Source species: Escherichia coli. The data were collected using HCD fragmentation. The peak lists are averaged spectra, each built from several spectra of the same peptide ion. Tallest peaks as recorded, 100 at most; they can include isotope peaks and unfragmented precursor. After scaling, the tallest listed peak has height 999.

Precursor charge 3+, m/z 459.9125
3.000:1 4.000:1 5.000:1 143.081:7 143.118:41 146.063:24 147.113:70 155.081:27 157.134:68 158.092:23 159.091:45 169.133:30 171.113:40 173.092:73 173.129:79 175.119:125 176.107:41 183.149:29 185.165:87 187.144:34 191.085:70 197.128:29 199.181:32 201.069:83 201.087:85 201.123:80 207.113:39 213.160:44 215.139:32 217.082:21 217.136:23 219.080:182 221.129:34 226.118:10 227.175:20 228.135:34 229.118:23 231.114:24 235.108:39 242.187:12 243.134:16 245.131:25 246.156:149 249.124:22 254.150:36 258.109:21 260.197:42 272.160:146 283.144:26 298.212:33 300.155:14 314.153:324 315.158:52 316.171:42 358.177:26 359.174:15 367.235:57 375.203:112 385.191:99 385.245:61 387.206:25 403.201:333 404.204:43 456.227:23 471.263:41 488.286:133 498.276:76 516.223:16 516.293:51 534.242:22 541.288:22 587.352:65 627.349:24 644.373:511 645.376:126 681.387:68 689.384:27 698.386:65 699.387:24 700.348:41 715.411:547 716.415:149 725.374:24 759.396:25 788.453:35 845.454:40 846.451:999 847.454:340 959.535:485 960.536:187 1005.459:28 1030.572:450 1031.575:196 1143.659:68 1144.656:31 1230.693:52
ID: MSIAIM(ox)AGVLEAR (confidence 99%)
PTMs: oxidation on M6
Chemical formula: C58H104N16O18S2
Theoretical neutral mass: 1376.7156 Da
Share of listed intensity explained: 49%
Species: Escherichia coli
Residues whose order the peaks leave open: M1-S2, I3-A4, I5-M6
What each peak is: 715.411 y7; 644.373 y6; 403.201 b4; 314.153 b3-H2O; 219.080 b2; 716.415 y7 13C; 246.156 y2; 272.160 internal-SIA; 488.286 y4; 645.376 y6 13C; 175.119 y1; 375.203 y3; 385.191 b4-H2O; 185.165 internal-VL-CO; 201.087 internal-EA; 201.069 b2-H2O; 201.123 internal-SI; 173.129 internal-SI-CO; 498.276 b5-H2O; 173.092 internal-EA-CO; 191.085 a2; 698.386 y7-NH3; 587.352 y5; 385.245 internal-SIAI; 315.158 b3-H2O 13C; 213.160 internal-VL; 404.204 b4 13C; 254.150 internal-SIA-H2O; 228.135 internal-AGV; 298.212 internal-IAI; 215.139 internal-LE-CO; 699.387 y7-NH3 13C; 627.349 y6-NH3; 158.092 y1-NH3; 243.134 internal-LE